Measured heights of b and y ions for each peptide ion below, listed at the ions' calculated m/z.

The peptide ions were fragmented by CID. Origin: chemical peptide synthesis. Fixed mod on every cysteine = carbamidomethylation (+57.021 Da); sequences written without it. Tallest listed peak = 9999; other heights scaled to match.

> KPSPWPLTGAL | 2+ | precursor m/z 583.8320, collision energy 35
203.139;300 <y2> | 226.155;400 <b2> | 260.160;400 <y3> | 313.187;300 <b3> | 361.208;700 <y4> |
454.255;200 <b8^2+> | 474.292;300 <y5> | 482.766;500 <b9^2+> | 518.285;9999 <b10^2+> | 571.345;2900 <y6> |
596.319;2700 <b5> | 693.372;100 <b6> | 806.456;1999 <b7> | 854.477;400 <y8> | 907.504;2300 <b8> |
941.509;800 <y9> | 964.525;1000 <b9> | 1035.562;1899 <b10>

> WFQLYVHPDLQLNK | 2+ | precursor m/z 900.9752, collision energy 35
334.155;588 <b2> | 374.240;980 <y3> | 414.235;784 <y7^2+> | 462.214;1568 <b3> | 487.748;1372 <b7^2+> |
502.298;1372 <y4> | 536.274;196 <b8^2+> | 575.298;588 <b4> | 593.788;392 <b9^2+> | 613.830;784 <y10^2+> |
615.382;2157 <y5> | 650.330;588 <b10^2+> | 670.372;980 <y11^2+> | 714.359;1372 <b11^2+> | 730.409;980 <y6> |
734.401;1177 <y12^2+> | 738.361;2157 <b5> | 770.901;3137 <b12^2+> | 807.936;1765 <y13^2+> | 827.462;9999 <y7> |
837.429;6664 <b6> | 964.521;7255 <y8> | 974.488;5688 <b7> | 1063.589;3332 <y9> | 1071.541;392 <b8> |
1186.568;1177 <b9> | 1226.653;4118 <y10> | 1299.652;980 <b10> | 1339.737;1960 <y11> | 1427.711;980 <b11> |
1467.795;588 <y12> | 1540.795;1177 <b12> | 1654.838;980 <b13>

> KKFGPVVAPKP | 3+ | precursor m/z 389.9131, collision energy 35
116.071;1800 <y1> | 129.102;1100 <b2^2+> | 171.113;400 <y3^2+> | 206.631;300 <y4^2+> | 244.166;400 <y2> |
256.166;700 <y5^2+> | 257.197;200 <b2> | 279.674;200 <b5^2+> | 329.208;2400 <b6^2+> | 341.218;2700 <y3> |
354.226;400 <y7^2+> | 378.742;3401 <b7^2+> | 404.266;200 <b3> | 412.255;2900 <y4> | 414.261;1400 <b8^2+> |
456.271;200 <y9^2+> | 461.287;200 <b4> | 462.787;700 <b9^2+> | 511.324;3701 <y5> | 520.319;1100 <y10^2+> |
526.834;9999 <b10^2+> | 558.340;200 <b5> | 610.392;300 <y6> | 657.408;600 <b6> | 756.477;500 <b7> |
827.514;1400 <b8> | 924.567;200 <b9>

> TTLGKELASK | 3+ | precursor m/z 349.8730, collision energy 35
203.103;1393 <b2> | 305.182;380 <y3> | 338.205;759 <y6^2+> | 366.716;1012 <y7^2+> | 372.219;127 <b7^2+> |
418.266;253 <y4> | 423.258;9999 <y8^2+> | 473.782;1139 <y9^2+>

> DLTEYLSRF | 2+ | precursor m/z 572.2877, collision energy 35
166.086;1100 <y1> | 229.118;1100 <b2> | 322.187;1300 <y2> | 330.166;900 <b3> | 407.708;600 <y6^2+> |
409.219;3401 <y3> | 458.232;1700 <y7^2+> | 459.209;1400 <b4> | 489.748;9999 <b8^2+> | 514.774;200 <y8^2+> |
522.303;2300 <y4> | 622.272;1300 <b5> | 685.367;3401 <y5> | 735.356;2099 <b6> | 814.409;1600 <y6> |
822.388;800 <b7> | 915.457;2400 <y7> | 978.489;9501 <b8>

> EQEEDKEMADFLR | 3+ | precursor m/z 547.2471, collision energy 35
175.119;900 <y1> | 218.139;100 <y3^2+> | 258.108;300 <b2> | 275.653;700 <y4^2+> | 288.203;1600 <y2> |
311.171;1600 <y5^2+> | 376.692;2700 <y6^2+> | 435.271;7900 <y3> | 441.213;600 <y7^2+> | 444.683;400 <b7^2+> |
505.260;2099 <y8^2+> | 510.203;700 <b8^2+> | 516.194;400 <b4> | 550.298;800 <y4> | 562.774;4199 <y9^2+> |
603.235;500 <b10^2+> | 621.336;9999 <y5> | 627.295;2700 <y10^2+> | 631.221;400 <b5> | 691.816;7001 <y11^2+> |
733.311;200 <b12^2+> | 752.376;1800 <y6> | 759.316;100 <b6> | 881.419;200 <y7> | 888.358;200 <b7>

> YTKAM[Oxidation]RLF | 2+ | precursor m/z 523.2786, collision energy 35
166.086;1100 <y1> | 265.118;1500 <b2> | 279.170;300 <y2> | 384.197;700 <b6^2+> | 391.223;9999 <y6^2+> |
393.213;600 <b3> | 435.271;600 <y3> | 440.739;1999 <b7^2+> | 441.747;3701 <y7^2+> | 464.250;1100 <b4> |
582.307;1800 <y4> | 611.286;600 <b5> | 653.344;6298 <y5> | 767.387;200 <b6> | 781.439;2900 <y6> |
880.471;400 <b7> | 882.487;200 <y7>